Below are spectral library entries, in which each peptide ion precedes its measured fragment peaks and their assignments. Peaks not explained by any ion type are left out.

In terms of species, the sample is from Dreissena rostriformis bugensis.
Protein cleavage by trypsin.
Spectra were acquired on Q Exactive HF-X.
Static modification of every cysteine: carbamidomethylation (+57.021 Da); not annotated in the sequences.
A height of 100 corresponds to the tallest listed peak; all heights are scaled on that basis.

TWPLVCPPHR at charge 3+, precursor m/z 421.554
110.072 20 imm H
133.043 10 imm C(cam)
159.092 13 imm W
175.119 57 y1
260.139 86 a2
288.134 31 b2
310.212 21 int. PLV
325.150 10 y5-NH3++
333.660 9 y5++
409.233 22 y3
489.256 19 y4-NH3
506.284 100 y4
666.312 70 y5
765.381 85 y6
878.463 32 y7
Estimated confidence: confident